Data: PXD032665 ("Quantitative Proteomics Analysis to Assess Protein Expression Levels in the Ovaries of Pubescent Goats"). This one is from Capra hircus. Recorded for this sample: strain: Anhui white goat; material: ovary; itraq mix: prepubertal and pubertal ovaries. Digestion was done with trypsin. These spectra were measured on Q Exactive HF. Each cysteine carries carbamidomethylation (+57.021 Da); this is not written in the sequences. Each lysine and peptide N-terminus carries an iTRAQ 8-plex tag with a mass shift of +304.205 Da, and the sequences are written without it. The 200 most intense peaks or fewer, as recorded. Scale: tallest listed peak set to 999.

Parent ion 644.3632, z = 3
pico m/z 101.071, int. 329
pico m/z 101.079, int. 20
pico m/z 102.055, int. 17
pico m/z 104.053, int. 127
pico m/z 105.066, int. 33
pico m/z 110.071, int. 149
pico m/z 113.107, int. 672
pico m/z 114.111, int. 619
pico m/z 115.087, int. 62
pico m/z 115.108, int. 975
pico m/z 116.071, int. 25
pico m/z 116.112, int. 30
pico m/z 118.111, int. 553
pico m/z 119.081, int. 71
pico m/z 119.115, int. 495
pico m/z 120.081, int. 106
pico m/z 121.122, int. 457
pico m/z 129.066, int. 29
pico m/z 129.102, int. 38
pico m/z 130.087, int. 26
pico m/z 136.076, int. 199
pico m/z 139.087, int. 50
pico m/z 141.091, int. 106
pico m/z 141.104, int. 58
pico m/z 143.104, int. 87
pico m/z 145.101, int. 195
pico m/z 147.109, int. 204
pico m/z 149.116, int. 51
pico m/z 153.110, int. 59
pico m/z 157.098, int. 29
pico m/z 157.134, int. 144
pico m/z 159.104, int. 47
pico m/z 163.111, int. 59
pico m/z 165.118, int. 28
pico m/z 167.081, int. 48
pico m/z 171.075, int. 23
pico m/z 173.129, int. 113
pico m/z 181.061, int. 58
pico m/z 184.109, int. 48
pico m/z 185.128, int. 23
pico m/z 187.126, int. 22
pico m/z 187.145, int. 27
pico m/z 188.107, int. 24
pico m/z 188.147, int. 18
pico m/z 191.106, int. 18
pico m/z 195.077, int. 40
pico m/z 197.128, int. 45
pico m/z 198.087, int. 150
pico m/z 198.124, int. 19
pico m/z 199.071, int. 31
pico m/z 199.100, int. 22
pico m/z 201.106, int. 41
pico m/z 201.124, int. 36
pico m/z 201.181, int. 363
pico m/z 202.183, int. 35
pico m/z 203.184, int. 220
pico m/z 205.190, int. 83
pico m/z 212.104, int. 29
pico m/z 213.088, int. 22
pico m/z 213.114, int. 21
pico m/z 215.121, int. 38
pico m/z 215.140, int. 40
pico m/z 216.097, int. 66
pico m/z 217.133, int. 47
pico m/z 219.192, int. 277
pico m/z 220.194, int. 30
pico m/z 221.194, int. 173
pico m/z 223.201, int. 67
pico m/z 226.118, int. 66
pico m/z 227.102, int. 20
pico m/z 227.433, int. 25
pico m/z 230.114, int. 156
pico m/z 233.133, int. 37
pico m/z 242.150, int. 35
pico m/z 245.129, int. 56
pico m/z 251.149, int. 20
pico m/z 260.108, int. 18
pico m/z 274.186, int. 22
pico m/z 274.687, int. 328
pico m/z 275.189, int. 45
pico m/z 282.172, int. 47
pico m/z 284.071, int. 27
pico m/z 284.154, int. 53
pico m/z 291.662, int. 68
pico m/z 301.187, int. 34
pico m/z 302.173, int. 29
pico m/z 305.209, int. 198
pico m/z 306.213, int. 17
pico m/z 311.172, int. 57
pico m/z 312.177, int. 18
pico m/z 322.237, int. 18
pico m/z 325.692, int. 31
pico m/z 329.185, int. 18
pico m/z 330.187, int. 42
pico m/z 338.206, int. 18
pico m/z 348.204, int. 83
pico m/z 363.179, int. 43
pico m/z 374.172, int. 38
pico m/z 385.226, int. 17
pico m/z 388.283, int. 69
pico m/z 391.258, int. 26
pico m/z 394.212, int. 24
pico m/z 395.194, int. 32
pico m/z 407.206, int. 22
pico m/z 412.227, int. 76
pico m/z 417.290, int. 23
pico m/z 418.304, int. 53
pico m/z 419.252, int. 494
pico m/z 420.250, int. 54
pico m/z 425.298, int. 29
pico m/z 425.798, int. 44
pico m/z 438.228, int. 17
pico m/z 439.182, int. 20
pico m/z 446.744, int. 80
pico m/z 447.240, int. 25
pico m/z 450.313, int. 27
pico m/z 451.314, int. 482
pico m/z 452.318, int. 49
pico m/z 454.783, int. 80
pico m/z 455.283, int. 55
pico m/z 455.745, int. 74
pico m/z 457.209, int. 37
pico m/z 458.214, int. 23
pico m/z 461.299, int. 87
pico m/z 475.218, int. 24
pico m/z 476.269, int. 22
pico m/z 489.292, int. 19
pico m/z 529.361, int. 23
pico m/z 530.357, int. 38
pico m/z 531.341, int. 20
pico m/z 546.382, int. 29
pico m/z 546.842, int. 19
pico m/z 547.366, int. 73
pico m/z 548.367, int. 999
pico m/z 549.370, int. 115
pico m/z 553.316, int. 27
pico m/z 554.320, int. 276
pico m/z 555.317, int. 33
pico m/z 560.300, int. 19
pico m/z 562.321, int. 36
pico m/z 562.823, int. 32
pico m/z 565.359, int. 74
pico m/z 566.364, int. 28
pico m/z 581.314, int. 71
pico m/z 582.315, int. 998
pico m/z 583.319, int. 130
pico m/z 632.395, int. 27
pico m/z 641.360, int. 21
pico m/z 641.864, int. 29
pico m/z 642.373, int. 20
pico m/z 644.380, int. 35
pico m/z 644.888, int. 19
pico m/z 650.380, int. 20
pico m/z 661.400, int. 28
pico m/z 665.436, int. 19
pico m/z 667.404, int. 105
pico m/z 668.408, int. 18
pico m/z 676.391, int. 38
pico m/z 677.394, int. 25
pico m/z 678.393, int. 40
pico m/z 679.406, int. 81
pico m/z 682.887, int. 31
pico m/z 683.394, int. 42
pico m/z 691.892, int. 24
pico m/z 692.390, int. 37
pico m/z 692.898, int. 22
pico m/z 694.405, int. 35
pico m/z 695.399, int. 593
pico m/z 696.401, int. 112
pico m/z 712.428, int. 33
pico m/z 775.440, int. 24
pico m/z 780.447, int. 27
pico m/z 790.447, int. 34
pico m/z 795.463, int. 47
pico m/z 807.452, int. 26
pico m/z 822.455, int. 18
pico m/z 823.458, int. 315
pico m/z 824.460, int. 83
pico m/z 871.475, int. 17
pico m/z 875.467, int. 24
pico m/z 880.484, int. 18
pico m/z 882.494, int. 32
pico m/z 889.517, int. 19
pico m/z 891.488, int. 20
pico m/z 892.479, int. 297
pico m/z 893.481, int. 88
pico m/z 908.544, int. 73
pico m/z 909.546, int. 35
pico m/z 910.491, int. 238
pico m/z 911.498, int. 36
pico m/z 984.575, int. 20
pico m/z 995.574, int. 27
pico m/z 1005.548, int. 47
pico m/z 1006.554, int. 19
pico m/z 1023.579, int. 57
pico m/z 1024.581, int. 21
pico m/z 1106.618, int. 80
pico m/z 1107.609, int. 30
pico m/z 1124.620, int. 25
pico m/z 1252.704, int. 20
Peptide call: NYIQSLTQMPK, 0.99
Modified residues: only the fixed ones; Molecular formula: C72[13C]14H143N21[15N]2O24S; Monoisotopic mass: 1930.0807 Da; Error: -6.7 ppm; Matched intensity: 63%; Bonds covered: 10 of 10
Identified fragments: 451.314 -> y1, 548.367 -> y2, 274.687 -> y2++, 679.406 -> y3, 419.252 -> b1, 582.315 -> b2, 695.399 -> b3, 823.458 -> b4, 910.491 -> b5, 1023.579 -> b6, 1124.620 -> b7, 530.357 -> y2-H2O, 531.341 -> y2-NH3, 661.400 -> y3-H2O, 790.447 -> y4-NH3, 891.488 -> y5-NH3, 892.479 -> b5-H2O, 1005.548 -> b6-H2O, 1106.618 -> b7-H2O, 391.258 -> a1, 554.320 -> a2, 667.404 -> a3, 795.463 -> a4, 882.494 -> a5, 995.574 -> a6, 173.129 -> int. SL-CO, 187.145 -> int. LT-CO, 197.128 -> int. LT-H2O, 198.087 -> int. QS-H2O, 201.124 -> int. SL, 215.140 -> int. LT, 216.097 -> int. QS, 230.114 -> int. TQ, 242.150 -> int. IQ, 101.071 -> immonium Q, 104.053 -> immonium M, 136.076 -> immonium Y, 305.209 -> intact tag, 113.107 -> reporter ion, 114.111 -> reporter ion, 115.108 -> reporter ion, 116.112 -> reporter ion, 118.111 -> reporter ion, 119.115 -> reporter ion, 121.122 -> reporter ion, 275.189 -> y2++ isotope, 306.213 -> intact tag isotope, 452.318 -> y1 isotope, 549.370 -> y2 isotope, 583.319 -> b2 isotope, 668.408 -> a3 isotope, 696.401 -> b3 isotope, 824.460 -> b4 isotope, 893.481 -> b5-H2O isotope, 911.498 -> b5 isotope, 1006.554 -> b6-H2O isotope, 1024.581 -> b6 isotope